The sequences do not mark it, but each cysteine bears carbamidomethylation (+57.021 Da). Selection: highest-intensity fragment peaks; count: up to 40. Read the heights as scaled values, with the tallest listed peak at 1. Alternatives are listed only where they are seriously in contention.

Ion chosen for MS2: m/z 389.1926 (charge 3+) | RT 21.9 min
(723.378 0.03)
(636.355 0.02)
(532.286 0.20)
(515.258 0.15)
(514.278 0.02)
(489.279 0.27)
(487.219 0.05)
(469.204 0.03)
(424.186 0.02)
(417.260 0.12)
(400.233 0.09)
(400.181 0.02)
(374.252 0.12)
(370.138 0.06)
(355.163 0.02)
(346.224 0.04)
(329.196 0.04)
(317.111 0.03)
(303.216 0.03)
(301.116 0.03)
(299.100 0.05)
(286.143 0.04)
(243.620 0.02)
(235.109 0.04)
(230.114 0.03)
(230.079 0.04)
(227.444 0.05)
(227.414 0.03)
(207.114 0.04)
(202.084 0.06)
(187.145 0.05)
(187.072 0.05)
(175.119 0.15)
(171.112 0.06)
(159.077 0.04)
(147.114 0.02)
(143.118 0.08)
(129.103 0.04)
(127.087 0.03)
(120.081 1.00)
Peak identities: y1 +R at 175.119, y2 +K(+43.01) at 346.224, y3 +A at 417.260, y4 +D at 532.286, b2 +VA at 171.112, b3 +D at 286.143, b4 +N at 400.181, b5 +S at 487.219, y2-NH3 at 329.196, y3-NH3 at 400.233, y4-H2O at 514.278, y4-NH3 at 515.258, b5-H2O at 469.204, a2 at 143.118, int. AD-CO at 159.077, int. AD at 187.072, int. NS at 202.084, int. SF-CO at 207.114, int. DN at 230.079, int. SF at 235.109, int. DNS-H2O at 299.100, int. ADN at 301.116, int. DNS at 317.111, imm. F at 120.081
Best hit: VADNSFDAK(+43.01)R, 0.90
Elemental formula: C48H76N16O18; Monoisotopic mass: 1164.5524 Da; Intensity explained: 74%; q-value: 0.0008; Protein: Nucleolar and coiled-body phosphoprotein 1 (NOLC1, Q14978); Protein positions: 639-648; Taxon: Homo sapiens; Neutral mass: 1164.556 Da; Residues whose order the peaks leave open: V1-A2

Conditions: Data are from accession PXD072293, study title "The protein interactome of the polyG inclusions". Species of origin: Homo sapiens. Sample details: strain: HEK293T; material: cells; genotype: nuclear polyG-EGFP overexpression; treatment: transfection with polyG-EGFP plasmid; time: 48 hours post transfection; extract: purified sarcosyl-insoluble inclusion fraction. Digestion of the proteins employed trypsin. Instrument: timsTOF Pro, HCD.